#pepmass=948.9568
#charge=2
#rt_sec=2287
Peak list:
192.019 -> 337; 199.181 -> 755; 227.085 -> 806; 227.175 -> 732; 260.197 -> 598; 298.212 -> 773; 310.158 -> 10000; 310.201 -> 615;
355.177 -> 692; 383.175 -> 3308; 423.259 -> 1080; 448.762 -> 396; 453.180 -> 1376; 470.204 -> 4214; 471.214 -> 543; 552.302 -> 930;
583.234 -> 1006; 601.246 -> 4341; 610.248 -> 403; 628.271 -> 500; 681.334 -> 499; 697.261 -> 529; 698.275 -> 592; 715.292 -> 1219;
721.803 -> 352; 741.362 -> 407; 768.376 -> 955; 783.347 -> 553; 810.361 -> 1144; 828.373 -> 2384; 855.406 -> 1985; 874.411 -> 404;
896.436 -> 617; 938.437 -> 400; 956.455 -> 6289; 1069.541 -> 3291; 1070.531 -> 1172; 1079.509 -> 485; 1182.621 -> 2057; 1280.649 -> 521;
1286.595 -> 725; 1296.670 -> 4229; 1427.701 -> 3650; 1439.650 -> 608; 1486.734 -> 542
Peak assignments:
199.18	LI-CO internal
227.18	LI internal
260.20	y2
423.26	y3
453.18	b2-NH3
470.20	b2
552.30	y4
583.23	b3-H2O
601.25	b3
715.29	b4
768.38	y6
810.36	b5-H2O
828.37	b5
855.41	y7
938.44	y8-H2O
956.46	y8
1069.54	y9
1182.62	y10
1296.67	y11
1427.70	y12
Best candidate: DK(+226.08)MNLITSSEEYLK (90%)
Elemental formula: C82H133N19O28S2 | Calculated monoisotopic mass: 1895.9009 Da | Explained intensity: 62% | Order not fixed by the main ion series: D1-K2, S9-E10, L13-K14

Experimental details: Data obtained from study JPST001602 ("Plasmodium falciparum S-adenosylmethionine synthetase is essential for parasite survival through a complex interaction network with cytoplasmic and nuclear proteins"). Recorded for this sample: organism: Plasmodium falciparum; strain: NF54; extract: streptavidin pull-down of biotinylated proteins; method: nanoLC-MS/MS Orbitrap Exploris 480 DDA positive mode. The digestion used trypsin. Fragmentation was carried out by HCD.